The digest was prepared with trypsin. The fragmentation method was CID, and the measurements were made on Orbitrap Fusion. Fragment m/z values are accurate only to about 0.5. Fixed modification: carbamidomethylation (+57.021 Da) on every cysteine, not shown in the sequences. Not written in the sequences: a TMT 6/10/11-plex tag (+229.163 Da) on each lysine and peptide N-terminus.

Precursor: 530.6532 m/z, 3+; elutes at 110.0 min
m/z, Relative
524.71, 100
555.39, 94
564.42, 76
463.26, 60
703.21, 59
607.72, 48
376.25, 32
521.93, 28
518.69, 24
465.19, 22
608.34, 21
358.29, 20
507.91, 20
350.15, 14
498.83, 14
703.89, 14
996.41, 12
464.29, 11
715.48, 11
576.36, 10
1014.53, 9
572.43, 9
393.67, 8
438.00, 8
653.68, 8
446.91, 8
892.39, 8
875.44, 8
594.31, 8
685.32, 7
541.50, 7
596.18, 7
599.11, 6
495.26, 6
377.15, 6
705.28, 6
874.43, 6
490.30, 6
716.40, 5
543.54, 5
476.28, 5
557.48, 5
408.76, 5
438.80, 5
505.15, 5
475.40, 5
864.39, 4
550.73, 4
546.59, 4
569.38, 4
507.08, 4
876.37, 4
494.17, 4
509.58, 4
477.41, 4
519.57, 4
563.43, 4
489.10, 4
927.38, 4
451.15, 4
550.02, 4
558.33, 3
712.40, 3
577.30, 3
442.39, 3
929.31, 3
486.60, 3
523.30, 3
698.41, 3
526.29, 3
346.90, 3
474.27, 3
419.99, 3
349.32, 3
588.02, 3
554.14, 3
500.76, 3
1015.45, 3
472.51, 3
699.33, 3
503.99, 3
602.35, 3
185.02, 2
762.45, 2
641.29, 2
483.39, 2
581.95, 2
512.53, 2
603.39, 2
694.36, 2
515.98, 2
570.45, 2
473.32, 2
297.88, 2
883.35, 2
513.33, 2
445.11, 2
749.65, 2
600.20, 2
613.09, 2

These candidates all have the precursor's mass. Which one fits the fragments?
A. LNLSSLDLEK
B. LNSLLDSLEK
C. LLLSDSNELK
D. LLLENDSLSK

Answer: D

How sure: 0.98
Annotated peaks: y1-H2O = 358.29 | y1 = 376.25 | y1 M+1 = 377.15 | y6++ = 446.91 | y2 = 463.26 | b7-H2O++ = 498.83 | b7++ = 507.91 | precursor-H2O+++ = 524.71 | b8-H2O++ = 555.39 | b8++ = 564.42 | b3 = 569.38 | y3 = 576.36 | y3 M+1 = 577.30 | b9++ = 607.72 | b4 = 698.41 | y6 = 892.39 | b7 = 1014.53 | b7 M+1 = 1015.45